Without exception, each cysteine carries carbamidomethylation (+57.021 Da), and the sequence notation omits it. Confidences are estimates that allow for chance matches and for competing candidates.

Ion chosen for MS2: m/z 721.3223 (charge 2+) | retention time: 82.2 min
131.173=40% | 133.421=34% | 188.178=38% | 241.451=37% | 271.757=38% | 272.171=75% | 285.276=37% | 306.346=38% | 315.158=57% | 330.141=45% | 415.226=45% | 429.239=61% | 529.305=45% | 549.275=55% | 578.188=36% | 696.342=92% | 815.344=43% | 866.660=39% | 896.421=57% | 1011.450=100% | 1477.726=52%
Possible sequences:
1. GTNGTDAEFYNPR	99%
Modified residues: none
Formula: C61H88N18O23
Precursor mass error: +2.1 ppm
Share of listed intensity explained: 40%
Backbone bonds with an ion: 6 of 12
Protein's organism: Physcomitrium patens
Measured neutral mass: 1440.630 Da
Order taken from the database: G1-G4, A7-E8, Y10-N11, P12-R13
Marked peaks: y2 +PR = 272.171, y4 +YN = 549.275, y5 +F = 696.342, y7 +AE = 896.421, y8 +D = 1011.450, b4 = 330.141

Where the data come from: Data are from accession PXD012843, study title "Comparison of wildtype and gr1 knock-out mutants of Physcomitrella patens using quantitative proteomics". Sample: Physcomitrium patens. Experimental condition: material: protonema; treatment: high light; time: 1 h; mixed genotypes: wild type background (plastid roGFP2 sensor line) and gr1 knockout. Digested with trypsin. Measured on Q Exactive (HCD).